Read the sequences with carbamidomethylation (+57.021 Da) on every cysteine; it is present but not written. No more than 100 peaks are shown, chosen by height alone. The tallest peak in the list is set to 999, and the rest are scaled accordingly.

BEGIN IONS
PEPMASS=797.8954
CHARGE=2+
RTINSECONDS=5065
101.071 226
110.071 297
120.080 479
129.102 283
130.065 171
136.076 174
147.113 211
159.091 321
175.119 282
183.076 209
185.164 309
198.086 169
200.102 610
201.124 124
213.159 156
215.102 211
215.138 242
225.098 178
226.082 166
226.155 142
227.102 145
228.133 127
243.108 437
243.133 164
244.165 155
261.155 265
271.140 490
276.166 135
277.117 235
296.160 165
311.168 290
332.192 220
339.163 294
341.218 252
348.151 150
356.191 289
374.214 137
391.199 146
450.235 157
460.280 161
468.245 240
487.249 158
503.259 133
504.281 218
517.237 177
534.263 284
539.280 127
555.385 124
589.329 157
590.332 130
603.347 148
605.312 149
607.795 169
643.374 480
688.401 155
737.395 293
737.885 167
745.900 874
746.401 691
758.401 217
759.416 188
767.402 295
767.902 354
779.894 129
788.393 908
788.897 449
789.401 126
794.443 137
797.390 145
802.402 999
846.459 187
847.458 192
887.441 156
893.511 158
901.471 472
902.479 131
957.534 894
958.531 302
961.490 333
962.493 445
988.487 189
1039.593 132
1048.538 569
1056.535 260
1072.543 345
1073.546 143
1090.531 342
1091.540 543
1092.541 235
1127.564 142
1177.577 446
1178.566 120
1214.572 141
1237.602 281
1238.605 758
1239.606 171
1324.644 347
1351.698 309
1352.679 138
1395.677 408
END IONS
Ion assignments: y1 +R 175.119, y3 +QA 374.214, y4 +E 503.259, y7 +GEL 802.402, y8 +V 901.471, y9 +F 1048.538, y10 +E 1177.577, y11 +F 1324.644, y12 +A 1395.677, b2 +AQ 200.102, b3 +A 271.140, b2-NH3 183.076, AFE internal 348.151, Imm-Q 101.071, Imm-F 120.080, y8+i 902.479
Peptide call: AQAFEFVGELEQAR [very high]
Modifications: none; Molecular formula: C71H107N19O23; Share of listed intensity explained: 22%; Cleavages seen: 9 of 13; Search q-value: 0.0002; Neutral mass: 1593.776 Da

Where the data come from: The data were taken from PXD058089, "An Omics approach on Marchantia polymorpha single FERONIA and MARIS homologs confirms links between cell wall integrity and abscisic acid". This sample is of Marchantia polymorpha origin. The sample: run type: fraction series; material: thallus with rhizoids; pooled conditions: Tak-1, Tak-2, Mpfer-1, Mpmri-1; extract: strong cation exchange fractionation; fraction: SCX fraction 7. For digestion, trypsin was used. Measured on Q Exactive Plus (HCD).